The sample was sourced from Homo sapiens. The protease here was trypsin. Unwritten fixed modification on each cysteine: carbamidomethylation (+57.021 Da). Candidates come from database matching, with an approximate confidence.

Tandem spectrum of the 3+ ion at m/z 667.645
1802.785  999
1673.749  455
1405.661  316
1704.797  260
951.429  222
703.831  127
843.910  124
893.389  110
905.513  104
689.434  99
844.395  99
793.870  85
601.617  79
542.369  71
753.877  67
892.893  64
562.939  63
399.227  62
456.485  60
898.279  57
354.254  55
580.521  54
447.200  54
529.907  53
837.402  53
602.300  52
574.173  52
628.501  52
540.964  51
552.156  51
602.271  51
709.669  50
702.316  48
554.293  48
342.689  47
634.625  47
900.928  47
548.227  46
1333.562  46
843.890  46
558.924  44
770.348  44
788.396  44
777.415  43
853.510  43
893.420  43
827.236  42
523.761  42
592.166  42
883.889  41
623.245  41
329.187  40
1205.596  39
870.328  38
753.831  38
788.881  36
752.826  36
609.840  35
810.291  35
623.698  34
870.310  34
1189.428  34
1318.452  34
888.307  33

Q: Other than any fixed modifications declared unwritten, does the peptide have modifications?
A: Yes, it has phosphorylation on S7.

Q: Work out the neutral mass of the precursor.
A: That works out to 1999.913 Da: (m/z − 1.00728) × 3.

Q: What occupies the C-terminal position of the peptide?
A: K, lysine.

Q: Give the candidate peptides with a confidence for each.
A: VVEAVNS(+79.97)DSDSEFGIPKK (90%) / VVEAVNSDS(+79.97)DSEFGIPKK (10%)
Positional isomers that this scan does not fully resolve.

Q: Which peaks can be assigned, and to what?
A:
- 542.369: y5
- 689.434: y6
- 905.513: y8
- 554.293: y10++
- 1673.749: y15
- 1802.785: y16
- 951.429: y17++
- 634.625: y17+++
- 399.227: b4
- 354.254: y3-H2O
- 1405.661: y13-H3PO4
- 788.396: y15-H3PO4++
- 1704.797: y16-H3PO4
- 892.893: y16-H2O++
- 893.389: y16-NH3++